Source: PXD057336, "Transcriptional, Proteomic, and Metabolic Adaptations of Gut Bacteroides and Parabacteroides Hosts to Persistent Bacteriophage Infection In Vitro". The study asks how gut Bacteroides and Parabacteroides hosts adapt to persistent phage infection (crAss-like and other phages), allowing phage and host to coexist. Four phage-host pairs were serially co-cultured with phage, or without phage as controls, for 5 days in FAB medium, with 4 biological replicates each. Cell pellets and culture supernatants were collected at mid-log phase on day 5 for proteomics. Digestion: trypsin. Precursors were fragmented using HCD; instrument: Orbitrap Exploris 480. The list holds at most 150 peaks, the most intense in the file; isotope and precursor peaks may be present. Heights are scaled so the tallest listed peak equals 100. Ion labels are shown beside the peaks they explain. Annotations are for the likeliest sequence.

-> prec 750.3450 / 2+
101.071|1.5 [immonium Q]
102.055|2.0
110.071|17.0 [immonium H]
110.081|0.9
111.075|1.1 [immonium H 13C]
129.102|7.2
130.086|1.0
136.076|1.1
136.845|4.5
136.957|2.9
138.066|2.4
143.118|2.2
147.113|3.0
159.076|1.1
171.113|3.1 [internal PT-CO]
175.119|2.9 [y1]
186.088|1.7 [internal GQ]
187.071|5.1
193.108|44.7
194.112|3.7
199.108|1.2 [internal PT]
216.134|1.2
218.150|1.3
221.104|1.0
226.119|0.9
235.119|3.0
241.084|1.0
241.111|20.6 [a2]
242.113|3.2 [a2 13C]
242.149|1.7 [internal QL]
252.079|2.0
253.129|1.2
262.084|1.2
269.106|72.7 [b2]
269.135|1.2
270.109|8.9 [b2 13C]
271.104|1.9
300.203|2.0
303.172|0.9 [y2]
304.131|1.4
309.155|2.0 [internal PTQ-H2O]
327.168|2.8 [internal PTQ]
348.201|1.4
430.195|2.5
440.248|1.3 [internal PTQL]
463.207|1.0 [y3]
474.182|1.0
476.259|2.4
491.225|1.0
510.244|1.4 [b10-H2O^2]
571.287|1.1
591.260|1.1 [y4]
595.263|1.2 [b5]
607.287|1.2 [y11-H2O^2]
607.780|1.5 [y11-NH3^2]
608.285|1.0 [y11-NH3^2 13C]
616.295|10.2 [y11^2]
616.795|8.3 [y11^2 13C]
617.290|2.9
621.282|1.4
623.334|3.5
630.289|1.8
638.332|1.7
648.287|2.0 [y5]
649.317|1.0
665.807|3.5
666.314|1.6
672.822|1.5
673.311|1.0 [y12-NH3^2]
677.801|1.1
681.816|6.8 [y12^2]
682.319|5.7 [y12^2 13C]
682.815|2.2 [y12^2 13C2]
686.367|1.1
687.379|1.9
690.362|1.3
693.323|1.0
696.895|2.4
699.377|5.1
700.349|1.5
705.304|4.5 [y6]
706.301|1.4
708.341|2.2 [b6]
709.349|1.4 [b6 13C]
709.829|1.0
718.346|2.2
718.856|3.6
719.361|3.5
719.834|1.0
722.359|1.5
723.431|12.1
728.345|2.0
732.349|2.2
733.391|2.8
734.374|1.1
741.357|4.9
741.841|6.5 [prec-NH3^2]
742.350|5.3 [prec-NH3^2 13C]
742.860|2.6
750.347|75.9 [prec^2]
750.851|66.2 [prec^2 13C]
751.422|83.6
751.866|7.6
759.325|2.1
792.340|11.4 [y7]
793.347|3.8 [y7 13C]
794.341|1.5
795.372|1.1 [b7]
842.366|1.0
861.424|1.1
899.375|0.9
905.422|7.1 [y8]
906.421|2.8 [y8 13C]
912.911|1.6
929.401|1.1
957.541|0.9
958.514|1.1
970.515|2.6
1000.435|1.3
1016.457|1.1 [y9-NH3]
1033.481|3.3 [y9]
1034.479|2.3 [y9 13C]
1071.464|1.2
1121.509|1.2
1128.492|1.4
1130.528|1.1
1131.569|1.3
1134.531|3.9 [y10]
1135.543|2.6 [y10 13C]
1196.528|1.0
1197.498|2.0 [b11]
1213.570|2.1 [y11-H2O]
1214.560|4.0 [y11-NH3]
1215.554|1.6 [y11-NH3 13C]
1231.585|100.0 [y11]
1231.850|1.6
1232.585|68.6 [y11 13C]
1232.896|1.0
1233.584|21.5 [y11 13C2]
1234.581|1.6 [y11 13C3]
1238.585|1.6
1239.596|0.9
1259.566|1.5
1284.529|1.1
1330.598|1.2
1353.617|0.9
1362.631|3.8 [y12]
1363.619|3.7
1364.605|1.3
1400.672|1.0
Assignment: HMPTQLSGGQC(cam)QR, 99%
Mods: carbamidomethylation on C11 | Molecular formula: C59H98N22O20S2 | Mass error: -1.0 ppm | Intensity explained: 65% | Bonds covered: 12 of 12 | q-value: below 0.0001 | Order not shown by the fragments: none